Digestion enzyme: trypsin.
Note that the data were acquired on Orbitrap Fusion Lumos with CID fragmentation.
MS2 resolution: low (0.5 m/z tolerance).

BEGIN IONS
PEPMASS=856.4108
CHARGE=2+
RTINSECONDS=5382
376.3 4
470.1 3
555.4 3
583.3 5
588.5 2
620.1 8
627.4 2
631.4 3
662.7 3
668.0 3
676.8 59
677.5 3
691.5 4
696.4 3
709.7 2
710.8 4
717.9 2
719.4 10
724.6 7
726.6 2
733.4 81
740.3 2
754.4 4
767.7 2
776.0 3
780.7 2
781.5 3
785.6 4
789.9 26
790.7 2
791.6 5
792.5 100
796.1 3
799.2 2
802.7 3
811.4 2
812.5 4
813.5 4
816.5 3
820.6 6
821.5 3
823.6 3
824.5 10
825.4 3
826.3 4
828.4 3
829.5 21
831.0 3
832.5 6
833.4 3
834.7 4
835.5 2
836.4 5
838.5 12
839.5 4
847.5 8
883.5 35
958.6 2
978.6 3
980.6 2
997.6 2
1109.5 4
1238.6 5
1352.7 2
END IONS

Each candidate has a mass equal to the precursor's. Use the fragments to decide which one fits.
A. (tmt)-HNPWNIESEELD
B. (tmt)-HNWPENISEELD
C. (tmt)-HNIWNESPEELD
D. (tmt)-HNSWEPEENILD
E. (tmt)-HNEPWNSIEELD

D: (tmt)-HNSWEPEENILD. b and y ions matched to peaks: 4 for A, 3 for B, 5 for C, 13 for D and 3 for E.

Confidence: 0.99
Ion assignments: 829.5 [y7], 958.6 [y8], 754.4 [b4], 883.5 [b5], 980.6 [b6], 1109.5 [b7], 1238.6 [b8], 620.1 [b8^2+], 1352.7 [b9], 676.8 [b9^2+], 733.4 [b10^2+], 789.9 [b11^2+], 811.4 [y7-H2O], 847.5 [precursor-H2O^2+]